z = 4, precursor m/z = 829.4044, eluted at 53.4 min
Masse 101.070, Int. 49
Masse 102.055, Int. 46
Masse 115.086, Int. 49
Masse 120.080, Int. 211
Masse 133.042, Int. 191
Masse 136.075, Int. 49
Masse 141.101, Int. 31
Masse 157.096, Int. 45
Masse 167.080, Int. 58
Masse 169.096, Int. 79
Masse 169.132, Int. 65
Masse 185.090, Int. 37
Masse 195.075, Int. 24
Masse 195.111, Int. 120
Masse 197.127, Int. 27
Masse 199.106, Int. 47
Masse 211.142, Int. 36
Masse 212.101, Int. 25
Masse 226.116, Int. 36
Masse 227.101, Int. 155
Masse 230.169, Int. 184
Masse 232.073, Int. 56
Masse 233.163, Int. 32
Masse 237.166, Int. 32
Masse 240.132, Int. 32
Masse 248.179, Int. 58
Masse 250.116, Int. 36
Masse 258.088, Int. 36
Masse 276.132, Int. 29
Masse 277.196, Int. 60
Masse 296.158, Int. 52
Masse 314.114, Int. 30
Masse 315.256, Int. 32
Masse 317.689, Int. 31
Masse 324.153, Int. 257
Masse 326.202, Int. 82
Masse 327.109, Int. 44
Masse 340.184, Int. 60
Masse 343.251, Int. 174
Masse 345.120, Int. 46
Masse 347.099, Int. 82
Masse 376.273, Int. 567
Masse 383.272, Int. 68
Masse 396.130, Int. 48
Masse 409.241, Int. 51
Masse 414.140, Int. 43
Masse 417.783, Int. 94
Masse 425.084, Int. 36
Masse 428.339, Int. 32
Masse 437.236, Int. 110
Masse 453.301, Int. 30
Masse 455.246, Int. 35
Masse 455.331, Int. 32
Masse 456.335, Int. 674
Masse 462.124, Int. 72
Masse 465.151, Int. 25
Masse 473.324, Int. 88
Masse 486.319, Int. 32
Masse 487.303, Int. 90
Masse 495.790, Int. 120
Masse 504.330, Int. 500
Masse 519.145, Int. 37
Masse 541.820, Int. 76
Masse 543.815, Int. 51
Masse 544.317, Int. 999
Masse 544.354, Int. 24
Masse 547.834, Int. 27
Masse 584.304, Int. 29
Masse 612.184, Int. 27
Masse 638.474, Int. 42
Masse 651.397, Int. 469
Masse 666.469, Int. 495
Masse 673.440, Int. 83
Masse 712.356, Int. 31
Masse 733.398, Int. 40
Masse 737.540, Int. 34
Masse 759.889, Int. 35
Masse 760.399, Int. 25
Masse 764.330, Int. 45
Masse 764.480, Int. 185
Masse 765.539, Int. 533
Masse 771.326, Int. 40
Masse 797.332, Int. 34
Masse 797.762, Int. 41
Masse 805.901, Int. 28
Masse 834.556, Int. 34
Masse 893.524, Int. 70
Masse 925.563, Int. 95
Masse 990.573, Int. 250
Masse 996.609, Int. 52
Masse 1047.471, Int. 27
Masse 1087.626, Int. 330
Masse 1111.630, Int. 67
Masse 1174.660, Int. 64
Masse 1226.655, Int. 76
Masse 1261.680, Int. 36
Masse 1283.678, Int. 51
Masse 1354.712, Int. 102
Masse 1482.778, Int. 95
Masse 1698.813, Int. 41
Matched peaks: {"y1": 376.273, "y2": 504.330, "y3": 651.397, "y3²⁺": 326.202, "y4": 764.480, "y5": 893.524, "y6": 990.573, "y6²⁺": 495.790, "y7": 1087.626, "y7²⁺": 544.317, "y8": 1174.660, "y9": 1261.680, "y11²⁺": 759.889, "b1": 343.251, "b2": 456.335, "b4": 666.469, "b5": 765.539, "b6": 925.563, "b7": 996.609, "b8": 1111.630, "b9": 1226.655, "b10": 1283.678, "b11": 1354.712, "b12": 1482.778, "y2-H2O": 486.319, "y2-NH3": 487.303, "y3-NH3²⁺": 317.689, "b14-H3PO4": 1698.813, "a1": 315.256, "a2": 428.339, "a4": 638.474, "a5": 737.540, "internal-SP-CO": 157.096, "internal-SP-H2O": 167.080, "internal-SP": 185.090, "internal-PP": 195.111, "internal-PE-CO": 199.106, "internal-IP": 211.142, "internal-PE": 227.101, "internal-C(cam)A": 232.073, "internal-PC(cam)": 258.088, "internal-FQ": 276.132, "internal-PPE": 324.153, "internal-PC(cam)S-H2O": 327.109, "internal-PEL": 340.184, "internal-PC(cam)S": 345.120, "internal-C(cam)AD": 347.099, "internal-S(ph)PC(cam)": 425.084, "internal-PPEL": 437.236, "internal-C(cam)ADD": 462.124, "internal-PPELF": 584.304, "internal-PPELFQ": 712.356, "Imm-Q": 101.070, "Imm-E": 102.055, "Imm-F": 120.080, "Imm-C(cam)": 133.042, "cleaved tag": 230.169}
Candidate peptides:
  (tmt)-LIPLVC(cam)ADDGAQM(ox)S(ph)PC(cam)SSPPELFQK(tmt), very high
Molecular formula: C135[13C]8H231N32[15N]2O47PS3
Calculated mass: 3313.5840 Da
Backbone bonds with an ion: 21 of 24
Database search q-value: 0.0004
Protein: HIT domain-containing protein (LOC557729, A0A8N7UV06)
Residues: 272-296
Order not shown by the fragments: P3-L4, M13-S14, P15-C16

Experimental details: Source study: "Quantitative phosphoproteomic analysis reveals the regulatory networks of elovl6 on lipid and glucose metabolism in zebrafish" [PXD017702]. Sample origin: Danio rerio. Sample conditions: material: liver; extract: IMAC phosphopeptide enrichment; tmt mix: wild type and elovl6 knockout livers. The peptides result from digestion with trypsin. The instrument was Q Exactive Plus, and the fragmentation method was HCD.